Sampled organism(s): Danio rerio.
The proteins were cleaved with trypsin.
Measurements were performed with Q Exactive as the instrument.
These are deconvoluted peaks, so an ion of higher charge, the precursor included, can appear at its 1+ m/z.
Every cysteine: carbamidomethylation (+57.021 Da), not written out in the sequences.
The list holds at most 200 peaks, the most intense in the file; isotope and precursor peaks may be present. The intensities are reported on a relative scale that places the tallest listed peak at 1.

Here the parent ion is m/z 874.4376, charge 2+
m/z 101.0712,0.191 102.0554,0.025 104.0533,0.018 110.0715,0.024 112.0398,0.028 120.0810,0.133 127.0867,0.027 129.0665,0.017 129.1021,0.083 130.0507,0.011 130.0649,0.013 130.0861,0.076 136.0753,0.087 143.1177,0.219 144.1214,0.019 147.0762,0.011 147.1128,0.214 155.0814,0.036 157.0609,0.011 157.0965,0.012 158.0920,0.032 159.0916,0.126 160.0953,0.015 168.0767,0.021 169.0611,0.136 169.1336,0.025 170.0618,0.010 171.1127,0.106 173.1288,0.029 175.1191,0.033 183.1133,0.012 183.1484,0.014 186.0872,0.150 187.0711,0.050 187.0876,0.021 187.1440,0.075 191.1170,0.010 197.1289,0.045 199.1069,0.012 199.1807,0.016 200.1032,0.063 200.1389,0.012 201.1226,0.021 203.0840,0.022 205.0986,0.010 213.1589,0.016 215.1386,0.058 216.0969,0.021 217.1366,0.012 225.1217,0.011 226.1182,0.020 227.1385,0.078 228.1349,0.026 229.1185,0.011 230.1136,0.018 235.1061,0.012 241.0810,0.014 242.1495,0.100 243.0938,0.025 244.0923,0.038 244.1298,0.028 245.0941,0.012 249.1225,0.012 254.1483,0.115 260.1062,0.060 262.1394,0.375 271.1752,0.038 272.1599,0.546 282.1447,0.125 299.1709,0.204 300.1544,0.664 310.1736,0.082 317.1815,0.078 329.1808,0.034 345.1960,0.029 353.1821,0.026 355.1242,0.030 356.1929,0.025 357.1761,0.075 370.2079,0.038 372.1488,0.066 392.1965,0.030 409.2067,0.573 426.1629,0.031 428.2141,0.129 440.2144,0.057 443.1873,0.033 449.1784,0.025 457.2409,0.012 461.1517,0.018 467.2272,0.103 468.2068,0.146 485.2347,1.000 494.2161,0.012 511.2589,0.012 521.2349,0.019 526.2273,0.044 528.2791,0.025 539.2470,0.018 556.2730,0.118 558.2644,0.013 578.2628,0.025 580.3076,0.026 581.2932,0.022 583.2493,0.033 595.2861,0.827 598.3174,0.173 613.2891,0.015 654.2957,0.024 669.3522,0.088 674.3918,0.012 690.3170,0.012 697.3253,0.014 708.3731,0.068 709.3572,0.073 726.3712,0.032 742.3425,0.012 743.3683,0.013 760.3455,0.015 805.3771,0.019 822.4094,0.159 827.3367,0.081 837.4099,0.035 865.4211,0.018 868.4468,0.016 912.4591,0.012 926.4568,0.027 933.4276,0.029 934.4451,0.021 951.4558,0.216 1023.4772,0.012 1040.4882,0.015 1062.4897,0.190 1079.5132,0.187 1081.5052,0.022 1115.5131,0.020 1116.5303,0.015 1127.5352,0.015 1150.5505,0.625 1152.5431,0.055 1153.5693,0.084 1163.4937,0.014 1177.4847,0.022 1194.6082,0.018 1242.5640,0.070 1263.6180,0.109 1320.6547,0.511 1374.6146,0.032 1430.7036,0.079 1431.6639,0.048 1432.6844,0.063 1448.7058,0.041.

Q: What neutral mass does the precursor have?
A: With 1.00728 as the proton mass, (m/z − 1.00728) × 2 = 1746.861 Da.

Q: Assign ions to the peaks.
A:
mz,ion
147.1128,y1+ +K
262.1394,y2+ +D
409.2067,y3+ +F
595.2861,y4+ +W
708.3731,y5+ +I
822.4094,y6+ +N
951.4558,y7+ +E
1079.5132,y8+ +Q
1150.5505,y9+ +A
1320.6547,y11+ +GL
1448.7058,y12+ +Q
130.0507,b1+ +[Acetyl]-S
187.0711,b2+ +G
300.1544,b3+ +L
428.2141,b4+ +Q
485.2347,b5+ +G
598.3174,b6+ +L
669.3522,b7+ +A
926.4568,b9+ +QE
129.1021,y1-H2O+
130.0861,y1-NH3+
244.1298,y2-H2O+
578.2628,y4-NH3+
1062.4897,y8-NH3+
1430.7036,y12-H2O+
169.0611,b2-H2O+
282.1447,b3-H2O+
467.2272,b5-H2O+
468.2068,b5-NH3+
580.3076,b6-H2O+
581.2932,b6-NH3+
1023.4772,b10-NH3+
102.0554,a1+
272.1599,a3+
457.2409,a5+
865.4211,p-H2O++
143.1177,GL-CO internal
158.0920,QG-CO internal
171.1127,GL internal
186.0872,QG internal
200.1032,AQ internal
200.1389,NI-CO internal
216.0969,EN-CO internal
228.1349,NI internal
242.1495,LQ internal
244.0923,EN internal
299.1709,GLQ internal
356.1929,GLQG internal
357.1761,ENI internal
370.2079,QGLA internal
372.1488,QEN internal
443.1873,AQEN internal
449.1784,WFD internal
101.0712,Q immonium
120.0810,F immonium
159.0916,W immonium
144.1214,GL-CO internal isotope
160.0953,W immonium isotope
245.0941,EN internal isotope

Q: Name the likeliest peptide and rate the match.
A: {"[Acetyl]-SGLQGLAQENIWFDK": "very high"}